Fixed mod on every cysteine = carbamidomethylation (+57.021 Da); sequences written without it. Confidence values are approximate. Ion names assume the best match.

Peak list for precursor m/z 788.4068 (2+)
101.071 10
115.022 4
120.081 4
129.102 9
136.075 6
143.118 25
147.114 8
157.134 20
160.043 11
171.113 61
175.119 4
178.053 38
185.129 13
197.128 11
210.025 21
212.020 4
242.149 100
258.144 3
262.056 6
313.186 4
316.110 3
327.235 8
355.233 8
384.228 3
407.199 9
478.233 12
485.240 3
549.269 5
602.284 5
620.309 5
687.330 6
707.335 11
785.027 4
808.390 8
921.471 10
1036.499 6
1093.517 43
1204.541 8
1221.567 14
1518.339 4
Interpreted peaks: 147.114 is y1 +K; 407.199 is y3 +ME; 478.233 is y4 +A; 549.269 is y5 +A; 620.309 is y6 +A; 707.335 is y7 +S; 808.390 is y8 +T; 921.471 is y9 +L; 1036.499 is y10 +D; 1093.517 is y11 +G; 1221.567 is y12 +Q; 171.113 is b2 +AV; 242.149 is b3 +A; 355.233 is b4 +L; 129.102 is y1-H2O; 258.144 is y2-H2O; 1204.541 is y12-NH3; 602.284 is y12-H2O²⁺; 143.118 is a2; 157.134 is AL-CO internal; 185.129 is AL internal; 313.186 is ALQ internal; 101.071 is Imm-Q
Possible identities: {"AVALQGDLTSAAAMEK": "99%"}
Modified residues: none; Theoretical neutral mass: 1574.7974 Da; Explained intensity: 74%; Backbone bonds with an ion: 13 of 15; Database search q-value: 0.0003

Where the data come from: Enzyme: trypsin. The data come from Orbitrap Fusion. Fragment peaks have been charge-reduced to 1+ wherever their charge could be determined.